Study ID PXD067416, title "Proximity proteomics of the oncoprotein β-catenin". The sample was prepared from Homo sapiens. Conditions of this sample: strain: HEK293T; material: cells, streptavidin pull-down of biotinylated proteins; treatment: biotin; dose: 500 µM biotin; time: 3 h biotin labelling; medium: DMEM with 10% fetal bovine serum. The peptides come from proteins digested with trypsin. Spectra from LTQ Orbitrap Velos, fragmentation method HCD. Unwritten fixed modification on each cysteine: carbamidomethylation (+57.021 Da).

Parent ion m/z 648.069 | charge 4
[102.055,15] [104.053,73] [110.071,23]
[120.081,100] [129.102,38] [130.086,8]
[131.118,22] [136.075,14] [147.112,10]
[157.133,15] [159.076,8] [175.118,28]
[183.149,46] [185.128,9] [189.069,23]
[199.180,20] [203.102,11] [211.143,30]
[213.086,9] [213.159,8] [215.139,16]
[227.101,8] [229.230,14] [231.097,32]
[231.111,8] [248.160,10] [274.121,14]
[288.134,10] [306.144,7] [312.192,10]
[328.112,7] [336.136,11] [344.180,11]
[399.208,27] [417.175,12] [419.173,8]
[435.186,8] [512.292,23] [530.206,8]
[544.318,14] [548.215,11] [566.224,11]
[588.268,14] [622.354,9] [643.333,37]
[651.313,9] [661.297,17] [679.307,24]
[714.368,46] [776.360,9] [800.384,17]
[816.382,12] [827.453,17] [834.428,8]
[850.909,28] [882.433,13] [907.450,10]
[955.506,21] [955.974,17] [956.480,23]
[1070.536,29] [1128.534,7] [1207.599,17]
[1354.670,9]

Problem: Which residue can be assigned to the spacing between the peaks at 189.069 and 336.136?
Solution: The match is phenylalanine (F): gap 147.067, residue mass 147.068.

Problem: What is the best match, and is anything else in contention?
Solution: MGFTELPLTGSTFHDQIAMLSHR
Match confidence: firm

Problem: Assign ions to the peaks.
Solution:
ion	m/z
y1+	175.12
y3+	399.21
y4+	512.29
y5+	643.33
y6+	714.37
y7+	827.45
y8+	955.51
y9+	1070.54
y10+	1207.60
y11+	1354.67
y14++	800.38
y15++	850.91
y16++	907.45
y17++	955.97
b2+	189.07
b3+	336.14
b5+	566.22
b6+	679.31
b7+	776.36
b4-H2O+	419.17
b5-H2O+	548.22
b6-H2O+	661.30
a6+	651.31
int(IA-CO)	157.13
int(TG)	159.08
int(LP-CO)	183.15
int(IA)	185.13
int(TE-CO)	203.10
int(LP)	211.14
int(TE-H2O)	213.09
int(LT)	215.14
int(TE)	231.10
int(GFT-H2O)	288.13
int(GFT)	306.14
int(PLT)	312.19
int(TEL)	344.18
int(GFTE)	435.19
immonium E	102.06
immonium M	104.05
immonium H	110.07
immonium F	120.08
y17++ isotope	956.48